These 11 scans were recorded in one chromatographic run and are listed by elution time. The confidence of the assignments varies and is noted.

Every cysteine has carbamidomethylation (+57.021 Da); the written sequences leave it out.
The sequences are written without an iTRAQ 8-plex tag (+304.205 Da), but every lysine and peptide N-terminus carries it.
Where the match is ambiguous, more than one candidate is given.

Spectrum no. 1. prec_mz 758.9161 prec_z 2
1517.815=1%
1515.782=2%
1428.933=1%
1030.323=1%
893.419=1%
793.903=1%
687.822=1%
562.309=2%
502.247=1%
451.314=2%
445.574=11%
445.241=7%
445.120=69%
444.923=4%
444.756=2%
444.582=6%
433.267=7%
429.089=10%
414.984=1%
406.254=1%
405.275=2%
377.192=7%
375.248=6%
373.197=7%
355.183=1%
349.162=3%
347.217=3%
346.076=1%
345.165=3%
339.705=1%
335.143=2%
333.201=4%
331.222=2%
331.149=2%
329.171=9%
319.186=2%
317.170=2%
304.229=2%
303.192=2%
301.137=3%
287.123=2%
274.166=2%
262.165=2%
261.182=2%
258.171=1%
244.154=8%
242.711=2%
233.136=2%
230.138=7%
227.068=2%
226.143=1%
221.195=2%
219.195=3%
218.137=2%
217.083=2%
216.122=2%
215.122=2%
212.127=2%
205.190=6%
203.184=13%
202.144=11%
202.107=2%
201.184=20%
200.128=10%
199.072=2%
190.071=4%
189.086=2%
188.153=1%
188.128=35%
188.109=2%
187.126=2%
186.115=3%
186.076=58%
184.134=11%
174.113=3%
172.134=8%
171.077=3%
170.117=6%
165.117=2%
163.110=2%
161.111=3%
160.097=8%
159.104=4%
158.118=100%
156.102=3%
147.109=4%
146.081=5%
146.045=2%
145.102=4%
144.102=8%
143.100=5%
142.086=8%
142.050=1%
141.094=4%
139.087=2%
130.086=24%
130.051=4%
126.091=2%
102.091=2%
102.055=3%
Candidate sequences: none found

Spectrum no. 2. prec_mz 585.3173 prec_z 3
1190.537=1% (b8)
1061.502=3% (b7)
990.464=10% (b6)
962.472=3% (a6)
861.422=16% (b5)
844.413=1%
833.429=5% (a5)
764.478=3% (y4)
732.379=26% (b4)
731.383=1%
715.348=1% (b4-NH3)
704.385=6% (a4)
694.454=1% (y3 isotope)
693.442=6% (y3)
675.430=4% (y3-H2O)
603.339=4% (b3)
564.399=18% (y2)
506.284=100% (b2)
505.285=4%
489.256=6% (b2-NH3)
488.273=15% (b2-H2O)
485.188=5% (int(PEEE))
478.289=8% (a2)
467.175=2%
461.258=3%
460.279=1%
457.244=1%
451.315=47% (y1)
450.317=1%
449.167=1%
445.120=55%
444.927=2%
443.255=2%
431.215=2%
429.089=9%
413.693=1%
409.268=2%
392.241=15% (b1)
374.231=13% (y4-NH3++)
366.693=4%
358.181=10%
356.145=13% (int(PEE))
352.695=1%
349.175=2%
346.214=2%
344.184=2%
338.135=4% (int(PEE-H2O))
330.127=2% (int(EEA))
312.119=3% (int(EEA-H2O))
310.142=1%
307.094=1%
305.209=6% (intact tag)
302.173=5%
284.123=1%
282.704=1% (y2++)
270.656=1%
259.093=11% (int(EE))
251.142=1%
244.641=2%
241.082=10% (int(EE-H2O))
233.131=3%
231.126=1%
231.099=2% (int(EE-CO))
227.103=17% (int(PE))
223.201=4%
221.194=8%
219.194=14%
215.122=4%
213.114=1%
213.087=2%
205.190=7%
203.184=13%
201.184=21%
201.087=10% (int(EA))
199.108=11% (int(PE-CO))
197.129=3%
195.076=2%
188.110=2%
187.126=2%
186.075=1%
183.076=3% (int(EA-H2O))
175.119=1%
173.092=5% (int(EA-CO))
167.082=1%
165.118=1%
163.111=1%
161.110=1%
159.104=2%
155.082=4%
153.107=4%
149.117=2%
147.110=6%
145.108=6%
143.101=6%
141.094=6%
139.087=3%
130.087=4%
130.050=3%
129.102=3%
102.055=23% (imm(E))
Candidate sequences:
- SNPEEEAELK - 99%

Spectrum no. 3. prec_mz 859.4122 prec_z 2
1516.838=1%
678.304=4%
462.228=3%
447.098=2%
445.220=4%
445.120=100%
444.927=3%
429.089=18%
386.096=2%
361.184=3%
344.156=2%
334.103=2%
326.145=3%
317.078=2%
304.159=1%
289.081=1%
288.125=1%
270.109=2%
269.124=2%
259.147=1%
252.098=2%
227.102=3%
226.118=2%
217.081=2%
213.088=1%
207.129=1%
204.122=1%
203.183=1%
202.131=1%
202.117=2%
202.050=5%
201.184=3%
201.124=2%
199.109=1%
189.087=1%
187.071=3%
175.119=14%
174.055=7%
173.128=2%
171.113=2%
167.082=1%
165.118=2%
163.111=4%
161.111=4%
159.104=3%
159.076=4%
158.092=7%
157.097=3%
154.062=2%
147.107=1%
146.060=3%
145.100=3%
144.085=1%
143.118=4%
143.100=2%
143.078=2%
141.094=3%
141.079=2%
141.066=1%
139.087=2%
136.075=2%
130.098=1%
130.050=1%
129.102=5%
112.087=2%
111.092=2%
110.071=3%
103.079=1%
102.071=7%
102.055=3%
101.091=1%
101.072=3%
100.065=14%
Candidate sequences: none found

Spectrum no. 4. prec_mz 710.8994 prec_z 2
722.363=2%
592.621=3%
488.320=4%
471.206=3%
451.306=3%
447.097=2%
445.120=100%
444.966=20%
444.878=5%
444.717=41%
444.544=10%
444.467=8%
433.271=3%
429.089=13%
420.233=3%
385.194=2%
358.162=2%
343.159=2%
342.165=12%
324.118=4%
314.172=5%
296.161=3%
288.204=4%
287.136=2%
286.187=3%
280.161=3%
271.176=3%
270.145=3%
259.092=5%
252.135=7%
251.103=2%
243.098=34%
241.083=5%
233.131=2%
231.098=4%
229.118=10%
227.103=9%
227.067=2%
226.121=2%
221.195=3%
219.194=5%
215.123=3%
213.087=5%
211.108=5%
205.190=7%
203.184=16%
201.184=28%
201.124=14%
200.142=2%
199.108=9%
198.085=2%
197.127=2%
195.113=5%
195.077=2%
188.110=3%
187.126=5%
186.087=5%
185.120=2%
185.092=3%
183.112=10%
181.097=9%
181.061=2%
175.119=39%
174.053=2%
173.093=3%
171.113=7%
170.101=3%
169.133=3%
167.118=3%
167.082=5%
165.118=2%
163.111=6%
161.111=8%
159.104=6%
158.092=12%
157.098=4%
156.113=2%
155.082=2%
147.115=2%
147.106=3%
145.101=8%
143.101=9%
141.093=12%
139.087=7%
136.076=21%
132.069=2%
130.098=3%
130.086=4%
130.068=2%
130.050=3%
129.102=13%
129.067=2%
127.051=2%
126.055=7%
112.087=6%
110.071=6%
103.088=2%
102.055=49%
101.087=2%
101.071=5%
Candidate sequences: unassigned

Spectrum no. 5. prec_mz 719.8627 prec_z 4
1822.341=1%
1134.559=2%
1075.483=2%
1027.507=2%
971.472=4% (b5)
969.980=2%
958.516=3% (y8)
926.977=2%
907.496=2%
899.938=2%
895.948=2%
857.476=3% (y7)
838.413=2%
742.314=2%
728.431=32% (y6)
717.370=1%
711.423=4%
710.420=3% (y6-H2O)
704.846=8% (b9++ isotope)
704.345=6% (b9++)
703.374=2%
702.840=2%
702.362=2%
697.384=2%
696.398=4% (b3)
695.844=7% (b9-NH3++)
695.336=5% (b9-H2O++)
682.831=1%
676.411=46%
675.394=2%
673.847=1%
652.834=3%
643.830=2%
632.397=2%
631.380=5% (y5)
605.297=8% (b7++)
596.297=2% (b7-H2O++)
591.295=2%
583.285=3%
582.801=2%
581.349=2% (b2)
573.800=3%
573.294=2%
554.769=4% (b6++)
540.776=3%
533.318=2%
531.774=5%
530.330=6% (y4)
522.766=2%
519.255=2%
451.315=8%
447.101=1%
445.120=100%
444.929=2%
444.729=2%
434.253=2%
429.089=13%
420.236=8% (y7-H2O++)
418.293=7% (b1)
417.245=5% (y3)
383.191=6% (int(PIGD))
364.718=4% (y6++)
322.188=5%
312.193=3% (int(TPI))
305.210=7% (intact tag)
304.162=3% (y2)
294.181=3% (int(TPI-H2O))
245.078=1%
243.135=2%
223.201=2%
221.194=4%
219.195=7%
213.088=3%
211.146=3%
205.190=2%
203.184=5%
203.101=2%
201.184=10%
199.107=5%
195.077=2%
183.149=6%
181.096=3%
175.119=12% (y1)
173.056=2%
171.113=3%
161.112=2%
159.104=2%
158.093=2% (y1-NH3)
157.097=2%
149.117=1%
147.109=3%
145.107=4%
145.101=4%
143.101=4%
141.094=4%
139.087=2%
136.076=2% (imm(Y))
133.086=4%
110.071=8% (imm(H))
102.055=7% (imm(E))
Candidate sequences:
- LYDM[+15.9949]QHTPTPIGDETEPTIIER - 99%

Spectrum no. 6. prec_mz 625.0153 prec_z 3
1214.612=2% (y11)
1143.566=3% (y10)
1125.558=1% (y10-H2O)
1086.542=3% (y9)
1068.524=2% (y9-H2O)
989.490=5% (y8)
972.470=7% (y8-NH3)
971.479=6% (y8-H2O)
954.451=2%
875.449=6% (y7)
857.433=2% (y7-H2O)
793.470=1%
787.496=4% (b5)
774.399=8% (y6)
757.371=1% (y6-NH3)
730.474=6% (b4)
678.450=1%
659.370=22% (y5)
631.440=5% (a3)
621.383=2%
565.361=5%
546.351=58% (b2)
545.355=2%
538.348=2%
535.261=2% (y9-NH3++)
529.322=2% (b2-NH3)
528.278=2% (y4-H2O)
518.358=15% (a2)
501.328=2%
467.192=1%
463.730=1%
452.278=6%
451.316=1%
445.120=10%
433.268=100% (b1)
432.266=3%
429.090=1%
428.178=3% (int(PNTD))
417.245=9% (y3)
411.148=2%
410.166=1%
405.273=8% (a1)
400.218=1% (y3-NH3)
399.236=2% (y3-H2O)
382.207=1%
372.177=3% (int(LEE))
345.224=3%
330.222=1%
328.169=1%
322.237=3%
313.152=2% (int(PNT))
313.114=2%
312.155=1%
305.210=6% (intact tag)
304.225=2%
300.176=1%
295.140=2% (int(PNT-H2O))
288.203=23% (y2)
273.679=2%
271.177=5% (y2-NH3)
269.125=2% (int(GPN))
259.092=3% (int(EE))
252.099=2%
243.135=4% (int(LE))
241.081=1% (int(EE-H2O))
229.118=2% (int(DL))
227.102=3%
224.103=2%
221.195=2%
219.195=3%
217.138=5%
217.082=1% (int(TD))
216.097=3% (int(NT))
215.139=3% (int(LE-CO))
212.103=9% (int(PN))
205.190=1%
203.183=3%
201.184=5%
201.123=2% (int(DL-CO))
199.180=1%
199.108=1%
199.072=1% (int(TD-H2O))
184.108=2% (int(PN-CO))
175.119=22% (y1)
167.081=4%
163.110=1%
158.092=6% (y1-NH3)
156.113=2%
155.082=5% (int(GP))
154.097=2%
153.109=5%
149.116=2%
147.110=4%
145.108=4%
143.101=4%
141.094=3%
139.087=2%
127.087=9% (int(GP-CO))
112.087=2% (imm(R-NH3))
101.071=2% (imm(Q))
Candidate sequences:
- QLLAGPNTDLEELR - 99%

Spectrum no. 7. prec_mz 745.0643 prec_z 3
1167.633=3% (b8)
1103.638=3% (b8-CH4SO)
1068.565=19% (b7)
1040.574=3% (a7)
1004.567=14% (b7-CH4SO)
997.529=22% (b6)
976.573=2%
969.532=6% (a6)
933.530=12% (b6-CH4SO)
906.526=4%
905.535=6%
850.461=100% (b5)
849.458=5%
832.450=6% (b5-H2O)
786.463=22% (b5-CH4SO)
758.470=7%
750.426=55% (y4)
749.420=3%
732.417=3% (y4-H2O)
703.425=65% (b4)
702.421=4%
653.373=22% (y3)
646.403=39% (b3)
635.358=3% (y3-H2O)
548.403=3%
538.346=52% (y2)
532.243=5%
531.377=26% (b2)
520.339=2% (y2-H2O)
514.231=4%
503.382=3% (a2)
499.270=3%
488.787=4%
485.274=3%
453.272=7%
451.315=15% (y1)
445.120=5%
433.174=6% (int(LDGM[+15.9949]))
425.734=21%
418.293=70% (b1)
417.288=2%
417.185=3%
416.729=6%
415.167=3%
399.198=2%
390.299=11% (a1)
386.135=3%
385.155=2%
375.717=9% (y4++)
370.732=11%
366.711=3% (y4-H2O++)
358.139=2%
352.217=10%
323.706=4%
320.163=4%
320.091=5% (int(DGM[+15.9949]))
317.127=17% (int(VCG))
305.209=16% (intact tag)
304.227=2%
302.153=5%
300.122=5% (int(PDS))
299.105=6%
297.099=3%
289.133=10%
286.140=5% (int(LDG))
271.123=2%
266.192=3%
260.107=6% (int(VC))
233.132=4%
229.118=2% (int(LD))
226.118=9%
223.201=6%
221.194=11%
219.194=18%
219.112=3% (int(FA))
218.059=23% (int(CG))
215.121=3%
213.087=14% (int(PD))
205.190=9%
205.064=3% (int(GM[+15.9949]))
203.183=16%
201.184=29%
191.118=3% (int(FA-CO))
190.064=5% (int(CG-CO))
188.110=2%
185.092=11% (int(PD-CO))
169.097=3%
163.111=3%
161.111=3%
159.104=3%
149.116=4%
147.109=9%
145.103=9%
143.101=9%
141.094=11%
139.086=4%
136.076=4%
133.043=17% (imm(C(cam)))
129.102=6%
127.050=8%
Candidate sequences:
- ILDGM[+15.9949]FAVCGVPDSK - 99%

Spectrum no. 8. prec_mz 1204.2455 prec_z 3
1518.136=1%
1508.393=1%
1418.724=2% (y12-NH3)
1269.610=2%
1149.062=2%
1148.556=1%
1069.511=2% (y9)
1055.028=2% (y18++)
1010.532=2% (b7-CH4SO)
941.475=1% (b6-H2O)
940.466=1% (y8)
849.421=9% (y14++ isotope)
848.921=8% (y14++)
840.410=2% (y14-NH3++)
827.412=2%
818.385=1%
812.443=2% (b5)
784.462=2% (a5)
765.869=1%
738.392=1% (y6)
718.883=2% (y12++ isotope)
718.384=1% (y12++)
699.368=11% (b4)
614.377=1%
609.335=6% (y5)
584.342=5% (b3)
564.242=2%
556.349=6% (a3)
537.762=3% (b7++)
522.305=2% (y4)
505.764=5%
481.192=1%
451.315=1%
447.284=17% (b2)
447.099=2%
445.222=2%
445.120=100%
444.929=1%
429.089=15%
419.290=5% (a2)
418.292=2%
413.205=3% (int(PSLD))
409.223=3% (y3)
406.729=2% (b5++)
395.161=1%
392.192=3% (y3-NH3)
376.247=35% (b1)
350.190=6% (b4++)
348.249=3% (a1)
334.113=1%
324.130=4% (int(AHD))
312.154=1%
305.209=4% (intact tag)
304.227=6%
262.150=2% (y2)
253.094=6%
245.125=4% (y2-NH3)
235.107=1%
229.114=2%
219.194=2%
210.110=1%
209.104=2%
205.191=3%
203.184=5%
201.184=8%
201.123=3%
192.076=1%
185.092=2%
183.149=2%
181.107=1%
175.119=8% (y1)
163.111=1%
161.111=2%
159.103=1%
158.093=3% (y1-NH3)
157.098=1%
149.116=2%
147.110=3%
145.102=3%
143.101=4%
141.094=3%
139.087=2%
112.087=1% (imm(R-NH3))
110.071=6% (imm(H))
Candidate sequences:
- AAHDLM[+15.9949]DIEGEPSLDCTPIRETTESIFSR - 99%

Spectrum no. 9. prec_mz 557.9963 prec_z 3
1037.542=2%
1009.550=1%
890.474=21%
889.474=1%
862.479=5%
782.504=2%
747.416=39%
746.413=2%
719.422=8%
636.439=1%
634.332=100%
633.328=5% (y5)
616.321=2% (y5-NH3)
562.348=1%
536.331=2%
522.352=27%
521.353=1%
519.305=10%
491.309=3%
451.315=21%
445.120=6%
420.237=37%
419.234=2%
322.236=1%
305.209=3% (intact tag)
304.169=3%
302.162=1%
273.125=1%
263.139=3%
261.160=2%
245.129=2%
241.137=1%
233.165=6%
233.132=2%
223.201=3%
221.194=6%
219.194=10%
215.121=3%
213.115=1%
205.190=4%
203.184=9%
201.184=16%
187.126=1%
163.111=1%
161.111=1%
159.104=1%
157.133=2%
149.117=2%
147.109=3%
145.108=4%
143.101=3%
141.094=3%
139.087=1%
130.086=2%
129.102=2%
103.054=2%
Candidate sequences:
- TVAGRLHVEVMR - 60%

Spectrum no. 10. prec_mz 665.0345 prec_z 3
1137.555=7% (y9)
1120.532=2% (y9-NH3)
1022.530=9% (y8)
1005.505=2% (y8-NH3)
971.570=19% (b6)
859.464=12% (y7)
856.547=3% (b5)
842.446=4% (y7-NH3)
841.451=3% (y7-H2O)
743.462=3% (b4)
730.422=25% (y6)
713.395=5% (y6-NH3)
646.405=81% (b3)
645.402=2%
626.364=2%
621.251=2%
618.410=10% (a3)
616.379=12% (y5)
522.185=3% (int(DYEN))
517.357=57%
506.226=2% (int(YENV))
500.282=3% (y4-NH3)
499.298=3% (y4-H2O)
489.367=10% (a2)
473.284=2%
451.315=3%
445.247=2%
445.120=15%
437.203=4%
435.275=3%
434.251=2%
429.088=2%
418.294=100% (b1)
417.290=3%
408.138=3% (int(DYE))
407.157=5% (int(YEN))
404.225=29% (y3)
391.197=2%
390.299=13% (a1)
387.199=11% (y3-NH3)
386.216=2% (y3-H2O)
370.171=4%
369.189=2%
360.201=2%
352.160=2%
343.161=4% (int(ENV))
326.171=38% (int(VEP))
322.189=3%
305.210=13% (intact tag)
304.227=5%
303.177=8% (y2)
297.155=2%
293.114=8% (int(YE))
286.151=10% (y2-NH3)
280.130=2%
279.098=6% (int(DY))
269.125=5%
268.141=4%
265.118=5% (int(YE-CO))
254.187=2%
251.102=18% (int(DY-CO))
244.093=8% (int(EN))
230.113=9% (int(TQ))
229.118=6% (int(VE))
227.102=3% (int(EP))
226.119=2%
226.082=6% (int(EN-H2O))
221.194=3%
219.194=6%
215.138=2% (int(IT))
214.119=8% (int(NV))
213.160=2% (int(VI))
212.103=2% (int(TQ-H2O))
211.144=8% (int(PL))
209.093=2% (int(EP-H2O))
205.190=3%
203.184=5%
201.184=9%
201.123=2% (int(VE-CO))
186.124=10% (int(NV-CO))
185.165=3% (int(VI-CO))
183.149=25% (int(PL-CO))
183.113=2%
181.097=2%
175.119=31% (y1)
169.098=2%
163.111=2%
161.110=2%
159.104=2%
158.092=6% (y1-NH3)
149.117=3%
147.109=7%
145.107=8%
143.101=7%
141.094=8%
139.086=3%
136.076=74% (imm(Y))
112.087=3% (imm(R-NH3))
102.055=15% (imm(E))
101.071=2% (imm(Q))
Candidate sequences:
- LVEPLDYENVITQR - 99%

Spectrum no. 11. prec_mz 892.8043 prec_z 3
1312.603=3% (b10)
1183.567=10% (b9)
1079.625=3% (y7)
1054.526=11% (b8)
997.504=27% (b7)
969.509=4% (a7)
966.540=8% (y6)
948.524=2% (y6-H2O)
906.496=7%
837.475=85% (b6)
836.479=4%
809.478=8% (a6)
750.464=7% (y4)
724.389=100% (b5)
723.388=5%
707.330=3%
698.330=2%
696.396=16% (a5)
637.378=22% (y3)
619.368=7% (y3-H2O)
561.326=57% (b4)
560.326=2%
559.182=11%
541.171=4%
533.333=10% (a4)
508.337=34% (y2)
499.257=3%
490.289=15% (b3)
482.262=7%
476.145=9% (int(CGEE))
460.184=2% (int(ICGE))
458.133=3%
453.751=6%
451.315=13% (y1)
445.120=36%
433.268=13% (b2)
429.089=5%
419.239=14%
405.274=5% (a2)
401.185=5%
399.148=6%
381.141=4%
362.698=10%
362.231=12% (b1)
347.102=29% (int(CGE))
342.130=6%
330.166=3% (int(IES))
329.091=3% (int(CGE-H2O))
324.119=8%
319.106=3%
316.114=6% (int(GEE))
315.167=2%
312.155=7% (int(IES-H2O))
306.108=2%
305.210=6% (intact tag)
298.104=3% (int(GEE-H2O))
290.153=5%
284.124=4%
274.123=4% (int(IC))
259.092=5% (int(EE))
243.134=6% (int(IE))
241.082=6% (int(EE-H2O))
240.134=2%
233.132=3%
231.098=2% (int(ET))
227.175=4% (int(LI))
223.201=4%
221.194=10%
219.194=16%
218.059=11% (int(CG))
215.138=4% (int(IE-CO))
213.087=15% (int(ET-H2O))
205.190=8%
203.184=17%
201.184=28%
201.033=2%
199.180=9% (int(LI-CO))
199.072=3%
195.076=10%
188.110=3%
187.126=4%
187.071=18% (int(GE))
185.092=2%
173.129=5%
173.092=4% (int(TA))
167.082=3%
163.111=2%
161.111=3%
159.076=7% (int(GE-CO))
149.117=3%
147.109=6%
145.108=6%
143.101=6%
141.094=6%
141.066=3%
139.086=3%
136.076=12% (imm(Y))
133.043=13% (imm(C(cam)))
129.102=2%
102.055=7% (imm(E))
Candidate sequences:
- GAGAYICGEETALIESIEGK - 99%

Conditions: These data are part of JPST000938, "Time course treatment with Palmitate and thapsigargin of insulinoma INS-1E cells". Sample: Rattus rattus. Sample conditions: material: INS-1E insulinoma cells; strain: INS-1E. Enzymatic digestion was performed using trypsin. Mass spectrometer LTQ Orbitrap Velos, fragmentation HCD.